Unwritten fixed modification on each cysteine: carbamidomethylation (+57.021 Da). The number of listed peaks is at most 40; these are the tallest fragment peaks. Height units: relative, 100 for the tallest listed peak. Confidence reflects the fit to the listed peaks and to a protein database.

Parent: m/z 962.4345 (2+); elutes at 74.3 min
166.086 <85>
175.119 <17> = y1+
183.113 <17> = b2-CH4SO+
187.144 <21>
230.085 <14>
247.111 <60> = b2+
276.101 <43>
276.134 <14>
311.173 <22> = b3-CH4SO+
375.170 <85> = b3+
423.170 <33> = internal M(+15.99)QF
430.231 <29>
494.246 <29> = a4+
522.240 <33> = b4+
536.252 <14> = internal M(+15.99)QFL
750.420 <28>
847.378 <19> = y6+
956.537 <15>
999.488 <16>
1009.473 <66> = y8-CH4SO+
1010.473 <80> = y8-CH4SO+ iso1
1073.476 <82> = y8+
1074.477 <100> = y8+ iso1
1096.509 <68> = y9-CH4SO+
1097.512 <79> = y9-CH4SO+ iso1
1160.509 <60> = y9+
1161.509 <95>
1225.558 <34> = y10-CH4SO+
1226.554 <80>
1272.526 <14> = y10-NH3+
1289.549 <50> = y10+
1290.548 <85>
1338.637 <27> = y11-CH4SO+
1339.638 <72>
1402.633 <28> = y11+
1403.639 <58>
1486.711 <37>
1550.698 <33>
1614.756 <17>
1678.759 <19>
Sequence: VM(+15.99)QFLESPEYNM(+15.99)FTR
Match confidence: almost certain
Lower-ranked matches: none
PTMs: oxidation on M2 and oxidation on M12 | Elemental formula: C85H126N20O27S2 | Mass error: +0.1 ppm | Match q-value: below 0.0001 | From protein: ArsA/GET3 Anion-transporting ATPase-like domain-containing protein (KIW84_064933, A0A9D4WDL9) | Position in protein: 215-229 | Residues the ladder does not order: V1-M2, P8-E9, Y10-T14

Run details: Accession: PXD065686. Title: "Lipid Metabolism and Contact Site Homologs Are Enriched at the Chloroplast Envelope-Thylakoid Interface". The sample derives from Lathyrus oleraceus. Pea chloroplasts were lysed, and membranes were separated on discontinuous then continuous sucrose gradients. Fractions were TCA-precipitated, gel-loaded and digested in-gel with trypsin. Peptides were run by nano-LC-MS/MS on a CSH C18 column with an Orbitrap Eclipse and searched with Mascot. Conditions of this sample: material: chloroplast membrane fraction; extract: sucrose gradient membrane fraction, in-gel tryptic digest. The protein sample was treated with trypsin for digestion. The peptides were measured on Orbitrap Eclipse.